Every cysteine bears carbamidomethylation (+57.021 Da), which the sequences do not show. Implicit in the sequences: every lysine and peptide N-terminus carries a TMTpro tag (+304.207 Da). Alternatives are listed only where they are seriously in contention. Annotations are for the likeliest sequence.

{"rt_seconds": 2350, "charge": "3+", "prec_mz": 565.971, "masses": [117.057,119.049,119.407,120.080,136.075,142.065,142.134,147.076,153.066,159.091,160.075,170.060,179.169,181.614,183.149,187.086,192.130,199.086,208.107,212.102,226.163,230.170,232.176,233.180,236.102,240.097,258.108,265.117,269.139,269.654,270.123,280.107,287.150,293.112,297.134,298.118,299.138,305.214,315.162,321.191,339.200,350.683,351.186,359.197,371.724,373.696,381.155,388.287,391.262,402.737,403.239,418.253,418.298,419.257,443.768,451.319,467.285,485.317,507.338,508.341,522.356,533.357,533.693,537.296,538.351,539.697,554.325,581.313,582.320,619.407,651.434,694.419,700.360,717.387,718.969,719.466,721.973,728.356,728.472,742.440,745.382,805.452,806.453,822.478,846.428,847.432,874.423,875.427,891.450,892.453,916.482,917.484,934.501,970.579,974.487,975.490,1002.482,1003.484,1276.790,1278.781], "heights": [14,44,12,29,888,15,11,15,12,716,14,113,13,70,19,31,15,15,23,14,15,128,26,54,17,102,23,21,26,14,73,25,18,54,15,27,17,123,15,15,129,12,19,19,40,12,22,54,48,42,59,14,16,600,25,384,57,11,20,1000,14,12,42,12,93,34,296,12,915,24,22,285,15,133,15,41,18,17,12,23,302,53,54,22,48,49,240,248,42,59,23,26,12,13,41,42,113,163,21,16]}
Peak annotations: y1 = 451.319 | y1++ = 226.163 | y2 = 508.341 | y3 = 694.419 | y4 = 822.478 | b1 = 419.257 | b2 = 582.320 | b3 = 745.382 | b4 = 874.423 | b5 = 1002.482 | y3-NH3++ = 339.200 | y4-NH3 = 805.452 | y5-NH3 = 934.501 | b3-NH3 = 728.356 | a1 = 391.262 | a2 = 554.325 | a3 = 717.387 | a4 = 846.428 | a5 = 974.487 | int EQ-H2O = 240.097 | int EQ = 258.108 | int YE-CO = 265.117 | int YE = 293.112 | immonium Y = 136.075 | immonium W = 159.091 | tag ion = 305.214 | y4-NH3 M+1 = 806.453 | a4 M+1 = 847.432 | b4 M+1 = 875.427 | a5 M+1 = 975.490
Candidate: NYYEQWGK
Certainty: very high
Mods: only the fixed ones | Calculated monoisotopic mass: 1694.8914 Da | Bonds covered: 7 of 7 | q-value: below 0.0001 | Protein match: Heterogeneous nuclear ribonucleoproteins A2/B1 (HNRNPA2B1, P22626) | Observed mass: 1694.891 Da

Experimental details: Taxon: Homo sapiens. The study asks how inhibition of Aurora kinase B with barasertib changes protein phosphorylation in wild-type and Cdh1 mutant RPE1 cells. Conditions were multiplexed with TMT16 labelling, and phosphopeptides were enriched and analysed; both runs hold the pooled labelled mix. The sample: strain: RPE1; material: cells; tmt mix: wild type and Cdh1 mutant, barasertib and untreated. Proteolysis was carried out with trypsin. These are HCD spectra acquired on Orbitrap Eclipse.